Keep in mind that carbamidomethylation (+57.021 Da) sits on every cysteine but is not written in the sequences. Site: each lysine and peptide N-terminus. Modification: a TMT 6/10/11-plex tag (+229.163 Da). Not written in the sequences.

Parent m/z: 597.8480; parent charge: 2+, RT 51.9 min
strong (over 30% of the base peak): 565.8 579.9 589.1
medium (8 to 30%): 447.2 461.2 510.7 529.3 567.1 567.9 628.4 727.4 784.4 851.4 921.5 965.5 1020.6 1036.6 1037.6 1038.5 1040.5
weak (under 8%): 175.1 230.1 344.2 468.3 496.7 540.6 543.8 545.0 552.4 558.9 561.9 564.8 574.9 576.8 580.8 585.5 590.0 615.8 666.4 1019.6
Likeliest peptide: NGQVVGHVR
Conf.: 0.99
Molecular formula: C48[13C]4H88N17[15N]O14
Theoretical neutral mass: 1193.6832 Da
Backbone bonds with an ion: 7 of 8
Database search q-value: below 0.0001
Source protein: Sarcosine dehydrogenase, mitochondrial (Sardh, Q64380)
Position in protein: 846-854
Measured neutral mass: 1193.681 Da
Order taken from the database: G2-Q3
Explained peaks: 175.1 [y1] | 344.2 [b1] | 461.2 [b7²⁺] | 468.3 [y4] | 510.7 [b8²⁺] | 529.3 [b3] | 589.1 [precursor-H2O²⁺] | 628.4 [b4] | 666.4 [y6] | 727.4 [b5] | 784.4 [b6] | 851.4 [y8] | 921.5 [b7] | 1020.6 [b8]

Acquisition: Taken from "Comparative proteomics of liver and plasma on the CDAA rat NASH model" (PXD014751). The sample was prepared from Rattus norvegicus. Experimental condition: strain: Han Wistar (RjHan:WI); time: 12 weeks on diet; diet: CDAA and CSAA animals mixed in one TMT plex. For digestion, trypsin was used. Tandem mass spectra were obtained on Orbitrap Fusion Lumos by means of CID fragmentation. Fragment tolerance: 0.5 m/z.